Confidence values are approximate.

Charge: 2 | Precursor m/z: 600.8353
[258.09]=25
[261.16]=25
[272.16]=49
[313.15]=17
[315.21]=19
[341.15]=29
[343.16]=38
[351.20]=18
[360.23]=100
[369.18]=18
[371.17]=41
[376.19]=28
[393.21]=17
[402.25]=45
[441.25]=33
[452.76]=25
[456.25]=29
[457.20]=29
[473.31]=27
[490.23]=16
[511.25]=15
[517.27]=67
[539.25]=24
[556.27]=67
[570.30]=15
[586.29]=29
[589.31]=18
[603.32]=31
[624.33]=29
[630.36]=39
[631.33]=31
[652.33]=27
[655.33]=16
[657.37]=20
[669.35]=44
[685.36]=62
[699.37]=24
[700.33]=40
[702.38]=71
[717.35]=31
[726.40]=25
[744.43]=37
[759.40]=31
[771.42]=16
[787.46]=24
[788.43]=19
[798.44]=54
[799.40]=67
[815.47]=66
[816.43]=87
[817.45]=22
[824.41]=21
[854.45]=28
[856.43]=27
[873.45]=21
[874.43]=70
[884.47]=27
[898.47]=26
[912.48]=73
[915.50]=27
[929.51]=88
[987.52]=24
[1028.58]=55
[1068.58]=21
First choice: VLFIDNLNVGP (0.99)
Molecular formula: C56H89N13O16 | Matched intensity: 38% | Bonds covered: 6 of 10 | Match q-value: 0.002 | Source protein: DNA-directed RNA polymerase subunit beta (rpoB, Q1D7U3) | Position in protein: 357-367 | Organism: Myxococcus xanthus | Neutral mass: 1199.656 Da | Specificity: one end was not made by the enzyme
Annotated peaks: [(272.16, "y3"), (360.23, "b3"), (473.31, "b4"), (702.38, "b6"), (815.47, "b7"), (929.51, "b8"), (1028.58, "b9"), (369.18, "y4-NH3"), (824.41, "y8-NH3"), (685.36, "b6-NH3"), (798.44, "b7-NH3"), (912.48, "b8-NH3"), (1068.58, "b10-NH3"), (343.16, "int IDN"), (376.19, "int FID"), (441.25, "int NLNV"), (456.25, "int IDNL"), (457.20, "int DNLN"), (490.23, "int FIDN")]

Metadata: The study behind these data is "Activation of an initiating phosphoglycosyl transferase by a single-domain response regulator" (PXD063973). The origin of the sample is Myxococcus xanthus DK 1622. Experimental condition: strain: DK1622 background; material: cells. The protease here was trypsin. Acquisition details: instrument Orbitrap Exploris 480, fragmentation HCD.